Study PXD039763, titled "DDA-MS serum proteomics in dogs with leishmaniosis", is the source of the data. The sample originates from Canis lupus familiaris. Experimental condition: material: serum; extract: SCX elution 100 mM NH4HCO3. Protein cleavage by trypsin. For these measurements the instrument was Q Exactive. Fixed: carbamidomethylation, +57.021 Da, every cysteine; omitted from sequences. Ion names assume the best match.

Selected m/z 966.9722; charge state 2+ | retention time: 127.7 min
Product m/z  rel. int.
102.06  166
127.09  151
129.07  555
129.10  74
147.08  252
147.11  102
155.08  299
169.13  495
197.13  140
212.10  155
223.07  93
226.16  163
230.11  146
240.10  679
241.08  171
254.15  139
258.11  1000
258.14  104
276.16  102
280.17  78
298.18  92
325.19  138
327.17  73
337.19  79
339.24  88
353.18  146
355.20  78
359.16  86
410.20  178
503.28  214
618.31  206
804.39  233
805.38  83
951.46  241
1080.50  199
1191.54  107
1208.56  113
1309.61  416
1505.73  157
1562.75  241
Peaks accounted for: 147.11 [y1], 276.16 [y2], 503.28 [y4], 618.31 [y5], 804.39 [y6], 951.46 [y7], 1080.50 [y8], 1208.56 [y9], 1309.61 [y10], 1505.73 [y12], 1562.75 [y13], 258.11 [b2], 129.10 [y1-H2O], 258.14 [y2-H2O], 1191.54 [y9-NH3], 240.10 [b2-H2O], 241.08 [b2-NH3], 353.18 [b3-H2O], 410.20 [b4-H2O], 102.06 [a1], 230.11 [a2], 127.09 [GP-CO internal], 155.08 [GP internal], 169.13 [PV-CO internal], 197.13 [PV internal], 254.15 [GPV internal], 280.17 [PVT-H2O internal], 298.18 [PVT internal], 355.20 [GPVT internal], 359.16 [TQE internal]
Peptide matches:
  EQIGPVTQEFWDNLEK	possible
  EQLGPVTQEFWDNLEK	possible
These differ only by I and L, which have the same mass.
Measured neutral mass: 1931.930 Da